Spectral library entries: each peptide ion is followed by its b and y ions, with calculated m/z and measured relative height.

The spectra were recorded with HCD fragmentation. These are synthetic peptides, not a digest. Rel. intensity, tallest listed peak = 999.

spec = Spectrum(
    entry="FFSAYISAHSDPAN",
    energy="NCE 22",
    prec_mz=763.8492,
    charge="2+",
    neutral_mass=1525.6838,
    peakList=[
    (133.061,180,"y(1)"),
    (204.098,30,"y(2)"),
    (295.144,889,"b(2)"),
    (301.151,999,"y(3)"),
    (382.176,400,"b(3)"),
    (416.178,50,"y(4)"),
    (453.213,210,"b(4)"),
    (503.210,30,"y(5)"),
    (537.746,20,"y(10) 2+"),
    (613.777,110,"b(11) 2+"),
    (616.277,370,"b(5)"),
    (616.781,80,"y(12) 2+"),
    (640.269,170,"y(6)"),
    (662.304,230,"b(12) 2+"),
    (690.315,60,"y(13) 2+"),
    (697.822,450,"b(13) 2+"),
    (711.306,230,"y(7)"),
    (729.361,290,"b(6)"),
    (798.338,899,"y(8)"),
    (816.393,60,"b(7)"),
    (887.430,20,"b(8)"),
    (911.422,729,"y(9)"),
    (1024.489,60,"b(9)"),
    (1074.485,639,"y(10)"),
    (1111.521,40,"b(10)"),
    (1145.522,250,"y(11)"),
    (1226.548,809,"b(11)"),
    (1232.554,769,"y(12)"),
    (1323.600,10,"b(12)"),
    (1379.623,20,"y(13)"),
    (1394.638,120,"b(13)")
]
)

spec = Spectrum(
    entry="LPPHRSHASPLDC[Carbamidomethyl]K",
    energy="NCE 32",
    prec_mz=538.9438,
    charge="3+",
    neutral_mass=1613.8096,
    peakList=[
    (147.113,40,"y(1)"),
    (211.144,110,"b(2)"),
    (307.143,310,"y(2)"),
    (422.170,40,"y(3)"),
    (492.262,30,"b(9) 2+"),
    (540.789,40,"b(10) 2+"),
    (632.307,110,"y(5)"),
    (654.317,70,"y(11) 2+"),
    (654.844,90,"b(12) 2+"),
    (702.844,999,"y(12) 2+"),
    (719.339,60,"y(6)"),
    (751.370,110,"y(13) 2+"),
    (790.376,40,"y(7)"),
    (983.517,20,"b(9)")
]
)

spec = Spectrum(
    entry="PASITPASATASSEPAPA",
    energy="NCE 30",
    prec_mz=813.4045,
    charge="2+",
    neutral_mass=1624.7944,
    peakList=[
    (169.097,60,"b(2)"),
    (187.108,999,"y(2)"),
    (256.129,20,"b(3)"),
    (258.145,30,"y(3)"),
    (355.198,170,"y(4)"),
    (369.213,10,"b(4)"),
    (470.261,60,"b(5)"),
    (484.240,10,"y(5)"),
    (638.351,30,"b(7)"),
    (725.383,20,"b(8)"),
    (796.420,30,"b(9)"),
    (897.468,20,"b(10)"),
    (968.505,20,"b(11)"),
    (1156.548,20,"y(13)"),
    (1271.611,50,"b(14)"),
    (1439.701,40,"b(16)")
]
)